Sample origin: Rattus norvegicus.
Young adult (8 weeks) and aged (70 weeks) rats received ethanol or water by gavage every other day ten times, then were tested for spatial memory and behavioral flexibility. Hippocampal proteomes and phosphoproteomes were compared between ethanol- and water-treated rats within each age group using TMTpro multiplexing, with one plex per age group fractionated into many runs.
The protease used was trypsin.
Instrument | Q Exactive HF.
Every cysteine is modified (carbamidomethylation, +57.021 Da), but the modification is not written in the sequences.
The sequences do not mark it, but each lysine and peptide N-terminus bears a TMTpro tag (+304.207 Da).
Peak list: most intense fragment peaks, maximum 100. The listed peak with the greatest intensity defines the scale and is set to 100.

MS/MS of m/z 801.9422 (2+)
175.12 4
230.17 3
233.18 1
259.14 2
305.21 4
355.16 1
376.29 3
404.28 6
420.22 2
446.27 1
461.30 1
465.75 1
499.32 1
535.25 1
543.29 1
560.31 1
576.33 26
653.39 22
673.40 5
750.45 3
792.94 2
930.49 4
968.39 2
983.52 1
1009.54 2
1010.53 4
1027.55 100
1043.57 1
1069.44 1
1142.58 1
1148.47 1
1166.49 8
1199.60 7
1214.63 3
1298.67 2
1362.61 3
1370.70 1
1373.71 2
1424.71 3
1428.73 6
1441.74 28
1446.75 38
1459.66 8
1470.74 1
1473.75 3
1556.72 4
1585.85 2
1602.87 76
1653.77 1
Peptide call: VGDPQELNGITR
Probability: 0.99
Alternative assignments: none found
Backbone bonds with an ion: 8 of 11
Observed mass: 1601.870 Da
Order taken from the database: P4-E6, I10-T11
Fragment ions:
ion	m/z
y_1+	175.12
y_2-NH3+	259.14
tag ion	305.21
internal PQE	355.16
a_1+	376.29
b_1+	404.28
y_4+	446.27
b_2+	461.30
y_5-NH3+	543.29
y_5+	560.31
b_3+	576.33
y_6+	673.40
p-H2O++	792.94
b_6+	930.49
y_9-H2O+	1009.54
y_9-NH3+	1010.53
y_9+	1027.55
b_7+	1043.57
y_10+	1142.58
y_11+	1199.60
b_9+	1214.63
p+	1602.87